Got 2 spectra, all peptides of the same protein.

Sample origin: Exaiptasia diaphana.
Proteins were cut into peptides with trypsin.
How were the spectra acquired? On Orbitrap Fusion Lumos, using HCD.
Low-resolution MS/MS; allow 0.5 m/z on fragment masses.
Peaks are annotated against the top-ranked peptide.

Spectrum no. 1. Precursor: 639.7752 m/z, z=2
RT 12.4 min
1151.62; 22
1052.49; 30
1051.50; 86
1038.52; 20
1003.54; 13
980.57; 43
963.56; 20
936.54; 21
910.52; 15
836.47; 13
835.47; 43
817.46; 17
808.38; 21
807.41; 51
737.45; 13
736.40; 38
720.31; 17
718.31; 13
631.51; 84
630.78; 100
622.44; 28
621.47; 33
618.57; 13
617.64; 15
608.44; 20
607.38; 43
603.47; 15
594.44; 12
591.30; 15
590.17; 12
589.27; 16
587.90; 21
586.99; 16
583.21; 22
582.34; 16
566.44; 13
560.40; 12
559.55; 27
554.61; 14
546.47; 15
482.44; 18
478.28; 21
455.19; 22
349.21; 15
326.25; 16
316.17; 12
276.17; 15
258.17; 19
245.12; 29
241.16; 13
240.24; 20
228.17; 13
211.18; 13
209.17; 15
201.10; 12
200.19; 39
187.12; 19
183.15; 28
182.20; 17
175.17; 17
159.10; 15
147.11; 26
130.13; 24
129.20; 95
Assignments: y(1)+ at 175.17, a(2)+ at 200.19, b(2)-NH3+ at 211.18, b(2)+ at 228.17, b(3)-NH3+ at 326.25, y(3)+ at 349.21, b(4)-NH3+ at 455.19, y(4)+ at 478.28, y(5)+ at 607.38, y(5)+ iso1 at 608.44, parent-H2O++ at 630.78, y(6)+ at 736.40, y(6)+ iso1 at 737.45, y(7)+ at 807.41, y(7)+ iso1 at 808.38, y(8)+ at 936.54, y(9)+ at 1051.50, y(9)+ iso1 at 1052.49
Best match: QVDEAEEESSR
ID confidence: 99%

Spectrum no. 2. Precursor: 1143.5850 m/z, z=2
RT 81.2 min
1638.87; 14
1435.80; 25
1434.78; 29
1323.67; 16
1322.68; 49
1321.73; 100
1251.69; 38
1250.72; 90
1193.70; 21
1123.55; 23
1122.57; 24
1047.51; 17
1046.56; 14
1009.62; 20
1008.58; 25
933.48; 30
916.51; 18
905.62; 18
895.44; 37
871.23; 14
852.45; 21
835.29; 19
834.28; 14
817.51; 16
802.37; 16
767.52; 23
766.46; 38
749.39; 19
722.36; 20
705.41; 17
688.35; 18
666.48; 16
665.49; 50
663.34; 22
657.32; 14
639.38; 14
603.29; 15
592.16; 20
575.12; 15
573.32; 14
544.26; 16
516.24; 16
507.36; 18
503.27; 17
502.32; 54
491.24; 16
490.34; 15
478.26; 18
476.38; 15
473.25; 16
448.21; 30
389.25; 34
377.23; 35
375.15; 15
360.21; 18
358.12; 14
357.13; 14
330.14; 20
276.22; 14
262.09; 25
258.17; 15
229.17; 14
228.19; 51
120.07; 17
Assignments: imm(F) at 120.07, b(2)+ at 228.19, y(2)-H2O+ at 258.17, y(2)+ at 276.22, b(3)-H2O+ at 357.13, b(3)-NH3+ at 358.12, b(3)+ at 375.15, y(3)+ at 389.25, b(4)-NH3+ at 473.25, b(4)+ at 490.34, y(4)+ at 502.32, y(4)+ iso1 at 503.27, b(5)-NH3+ at 544.26, y(5)+ at 665.49, y(5)+ iso1 at 666.48, b(7)-NH3+ at 688.35, b(7)+ at 705.41, y(6)-NH3+ at 749.39, y(6)+ at 766.46, y(6)+ iso1 at 767.52, b(8)-NH3+ at 835.29, b(8)+ at 852.45, y(7)+ at 895.44, y(8)+ at 1008.58, y(8)+ iso1 at 1009.62, y(9)+ at 1122.57, y(10)+ at 1193.70, y(11)+ at 1250.72, y(11)+ iso1 at 1251.69, y(12)+ at 1321.73, y(12)+ iso1 at 1322.68, y(13)+ at 1434.78, y(13)+ iso1 at 1435.80, y(15)+ at 1638.87
Best match: INFDASGFIAGANIETYLLEK
ID confidence: 99%

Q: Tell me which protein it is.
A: Uncharacterized protein (A0A913XA20).